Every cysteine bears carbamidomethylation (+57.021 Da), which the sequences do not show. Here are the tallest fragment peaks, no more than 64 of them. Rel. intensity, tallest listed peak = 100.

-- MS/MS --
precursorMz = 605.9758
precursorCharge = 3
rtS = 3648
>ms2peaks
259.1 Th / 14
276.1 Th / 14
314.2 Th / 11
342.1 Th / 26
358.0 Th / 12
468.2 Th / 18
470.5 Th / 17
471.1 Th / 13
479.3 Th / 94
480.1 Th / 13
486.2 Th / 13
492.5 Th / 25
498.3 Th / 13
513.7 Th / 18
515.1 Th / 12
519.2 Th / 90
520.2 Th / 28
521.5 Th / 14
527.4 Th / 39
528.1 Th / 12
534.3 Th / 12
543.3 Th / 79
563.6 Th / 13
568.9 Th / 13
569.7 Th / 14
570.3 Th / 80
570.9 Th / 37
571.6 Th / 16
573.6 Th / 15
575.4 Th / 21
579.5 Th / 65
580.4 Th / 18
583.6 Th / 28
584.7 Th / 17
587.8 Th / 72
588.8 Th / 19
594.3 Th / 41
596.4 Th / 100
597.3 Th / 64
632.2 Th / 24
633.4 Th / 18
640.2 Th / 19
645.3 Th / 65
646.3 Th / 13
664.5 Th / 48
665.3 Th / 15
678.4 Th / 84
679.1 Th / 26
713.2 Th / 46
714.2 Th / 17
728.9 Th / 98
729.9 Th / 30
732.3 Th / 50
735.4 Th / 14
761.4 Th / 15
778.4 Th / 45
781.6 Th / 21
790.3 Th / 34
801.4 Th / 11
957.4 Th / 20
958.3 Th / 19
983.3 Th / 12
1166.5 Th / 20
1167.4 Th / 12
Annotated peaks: y2 276.1, y4 519.2, y5 632.2, y8 957.4, y11++ 664.5, y12++ 728.9, y13++ 778.4, y2-NH3 259.1, b3-H2O 342.1, b9-H2O++ or y9-H2O++ 534.3, y9++ or b9++ 543.3, y4 iso1 520.2
First choice: EMVEELKPEVINETR [0.99]
Formula: C77H130N20O28S
Precursor mass error: -1.6 ppm
Share of listed intensity explained: 25%
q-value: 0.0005
Protein: Small ribosomal subunit protein RACK1 (PIBRA_LOCUS6824, A0A9P0XCW4)
Order not shown by the fragments: E1-M2, E5-K7, P8-V10, N12-E13, T14-R15

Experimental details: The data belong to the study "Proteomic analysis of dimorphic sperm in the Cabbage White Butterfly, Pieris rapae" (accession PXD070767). The sample was obtained from Pieris rapae rapae. Protein cleavage by trypsin. The fragmentation method was CID, and the measurements were made on Orbitrap Fusion Lumos. Fragments were measured at unit resolution, so match them within 0.5 m/z.